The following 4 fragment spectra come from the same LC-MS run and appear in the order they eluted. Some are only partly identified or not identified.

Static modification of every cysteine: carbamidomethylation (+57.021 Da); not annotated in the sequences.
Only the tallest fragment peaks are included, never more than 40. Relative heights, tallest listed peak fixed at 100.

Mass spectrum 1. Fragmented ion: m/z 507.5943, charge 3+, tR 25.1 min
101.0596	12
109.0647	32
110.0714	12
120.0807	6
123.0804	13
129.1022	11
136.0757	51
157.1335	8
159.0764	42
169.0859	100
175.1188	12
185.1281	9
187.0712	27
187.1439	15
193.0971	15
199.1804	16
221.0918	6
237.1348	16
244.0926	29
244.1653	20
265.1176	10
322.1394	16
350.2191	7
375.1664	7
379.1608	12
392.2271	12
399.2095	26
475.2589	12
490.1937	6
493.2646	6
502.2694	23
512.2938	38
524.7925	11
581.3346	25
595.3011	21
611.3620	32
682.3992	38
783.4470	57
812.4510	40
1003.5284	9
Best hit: MAKDAGYTAVISHR picked at isotope +1
Estimated confidence: 99%
Also possible: -
Modifications: none
Theoretical neutral mass: 1518.7613 Da
Intensity explained: 44%
Bonds covered: 8 of 13
Fragment annotation: 783.4470 (y7) | 136.0757 (Y immonium) | 682.3992 (y6) | 512.2938 (y4) | 611.3620 (y5) | 244.0926 (DAG internal) | 399.2095 (y3) | 502.2694 (y9++) | 595.3011 (y11++) | 322.1394 (GYT internal) | 110.0714 (H immonium) | 392.2271 (y7++) | 175.1188 (y1) | 1003.5284 (y9) | 493.2646 (y9-H2O++)

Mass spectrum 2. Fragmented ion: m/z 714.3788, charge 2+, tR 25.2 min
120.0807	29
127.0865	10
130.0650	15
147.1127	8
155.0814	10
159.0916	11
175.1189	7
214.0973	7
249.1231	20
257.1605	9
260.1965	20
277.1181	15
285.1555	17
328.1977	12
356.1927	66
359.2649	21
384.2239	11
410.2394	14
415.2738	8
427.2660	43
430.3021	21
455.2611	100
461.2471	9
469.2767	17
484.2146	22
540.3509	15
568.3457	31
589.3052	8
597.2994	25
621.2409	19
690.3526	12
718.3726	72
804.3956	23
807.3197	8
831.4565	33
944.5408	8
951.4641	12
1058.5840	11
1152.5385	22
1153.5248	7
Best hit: (+26)-GASQNIIPSSTGAAK
Estimated confidence: 40%
Also possible: -
Fragment annotation: 718.3726 (y8) | 356.1927 (QNI internal) | 831.4565 (y9) | 597.2994 (b6) | 484.2146 (b5) | 469.2767 (QNII internal) | 328.1977 (y4-H2O) | 1058.5840 (y11) | 155.0814 (b2) | 127.0865 (a2) | 147.1127 (y1) | 944.5408 (y10)

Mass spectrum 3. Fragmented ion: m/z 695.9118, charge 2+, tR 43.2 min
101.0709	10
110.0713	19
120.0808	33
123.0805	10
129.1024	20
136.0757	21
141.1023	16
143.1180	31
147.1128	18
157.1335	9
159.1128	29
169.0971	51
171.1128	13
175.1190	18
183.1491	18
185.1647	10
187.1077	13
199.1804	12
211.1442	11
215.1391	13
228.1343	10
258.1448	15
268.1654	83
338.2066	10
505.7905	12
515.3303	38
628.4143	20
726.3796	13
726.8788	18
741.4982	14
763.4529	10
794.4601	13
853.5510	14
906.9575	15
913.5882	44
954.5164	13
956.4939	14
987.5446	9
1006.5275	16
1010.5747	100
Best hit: (+26)-AAVLPANLIQAQR
Estimated confidence: 35%
Also possible: -
Fragment annotation: 1010.5747 (y9) | 268.1654 (b3) | 169.0971 (b2) | 175.1190 (y1) | 141.1023 (a2) | 505.7905 (y9++) | 101.0709 (Q immonium)

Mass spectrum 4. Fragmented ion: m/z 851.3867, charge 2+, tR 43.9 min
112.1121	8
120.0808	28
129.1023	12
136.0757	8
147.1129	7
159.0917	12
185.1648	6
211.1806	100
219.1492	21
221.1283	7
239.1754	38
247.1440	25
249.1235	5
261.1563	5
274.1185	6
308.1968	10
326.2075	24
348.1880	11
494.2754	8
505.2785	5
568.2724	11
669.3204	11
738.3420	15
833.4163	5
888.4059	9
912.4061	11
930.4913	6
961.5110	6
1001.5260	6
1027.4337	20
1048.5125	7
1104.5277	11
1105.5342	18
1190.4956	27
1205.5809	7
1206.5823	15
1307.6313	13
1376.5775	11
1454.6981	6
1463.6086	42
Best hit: (+26)-LVSWYDNETGYSNK
Estimated confidence: 75%
Also possible: -
Fragment annotation: 211.1806 (a2) | 1463.6086 (y12) | 239.1754 (b2) | 1190.4956 (y10) | 326.2075 (b3) | 1027.4337 (y9) | 129.1023 (y1-H2O) | 159.0917 (W immonium) | 912.4061 (y8) | 348.1880 (y3) | 669.3204 (y6) | 1376.5775 (y11) | 568.2724 (y5) | 308.1968 (b3-H2O) | 136.0757 (Y immonium) | 112.1121 (a1) | 494.2754 (b4-H2O) | 147.1129 (y1) | 274.1185 (SW internal) | 261.1563 (y2)

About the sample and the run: Proteolytic enzyme: trypsin. Recorded with HCD fragmentation (instrument: Orbitrap Exploris 480).